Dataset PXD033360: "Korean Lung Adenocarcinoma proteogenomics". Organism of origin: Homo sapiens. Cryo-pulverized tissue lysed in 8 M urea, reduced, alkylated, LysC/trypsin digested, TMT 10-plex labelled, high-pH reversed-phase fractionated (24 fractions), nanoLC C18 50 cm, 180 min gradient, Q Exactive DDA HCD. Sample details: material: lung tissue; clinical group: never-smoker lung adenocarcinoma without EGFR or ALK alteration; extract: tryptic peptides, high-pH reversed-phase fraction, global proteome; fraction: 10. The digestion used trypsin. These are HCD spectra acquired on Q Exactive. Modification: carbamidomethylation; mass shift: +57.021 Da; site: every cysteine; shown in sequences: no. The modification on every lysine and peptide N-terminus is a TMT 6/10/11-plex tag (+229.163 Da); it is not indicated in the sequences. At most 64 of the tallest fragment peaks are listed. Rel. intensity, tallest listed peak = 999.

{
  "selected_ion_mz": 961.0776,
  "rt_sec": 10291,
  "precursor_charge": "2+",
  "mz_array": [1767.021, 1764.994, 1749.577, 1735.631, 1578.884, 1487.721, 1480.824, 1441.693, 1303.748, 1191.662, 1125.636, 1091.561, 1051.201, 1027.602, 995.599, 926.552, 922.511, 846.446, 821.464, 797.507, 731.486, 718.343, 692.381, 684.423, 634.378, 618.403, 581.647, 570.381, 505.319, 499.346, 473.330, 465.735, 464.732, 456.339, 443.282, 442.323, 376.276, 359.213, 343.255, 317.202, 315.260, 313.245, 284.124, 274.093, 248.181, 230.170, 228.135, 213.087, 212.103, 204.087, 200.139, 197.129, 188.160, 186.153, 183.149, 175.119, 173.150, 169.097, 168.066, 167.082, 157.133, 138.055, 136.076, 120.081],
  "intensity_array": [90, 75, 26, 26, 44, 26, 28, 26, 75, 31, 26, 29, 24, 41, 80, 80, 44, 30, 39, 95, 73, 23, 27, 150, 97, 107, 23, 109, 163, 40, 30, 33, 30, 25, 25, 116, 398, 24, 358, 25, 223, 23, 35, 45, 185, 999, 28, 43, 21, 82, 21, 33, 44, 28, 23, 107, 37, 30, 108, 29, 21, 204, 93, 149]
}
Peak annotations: 376.276 (y1), 505.319 (y2), 618.403 (y3), 731.486 (y4), 995.599 (y6), 1578.884 (y12), 343.255 (b1), 442.323 (b2), 499.346 (b3), 570.381 (b4), 684.423 (b5), 797.507 (b6), 926.552 (b7), 1027.602 (b8), 1303.748 (b10), 315.260 (a1), 200.139 (internal-NI-CO), 228.135 (internal-NI), 136.076 (imm. Y), 230.170 (cleaved tag)
Proposed sequence: IVGANIETYLLEK (99%)
Mods: only the fixed ones
Elemental formula: C83[13C]8H151N17[15N]2O25
Theoretical neutral mass: 1920.1338 Da
Precursor mass error: +3.6 ppm
Intensity explained: 61%
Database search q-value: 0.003
Measured neutral mass: 1920.141 Da
Order not shown by the fragments: none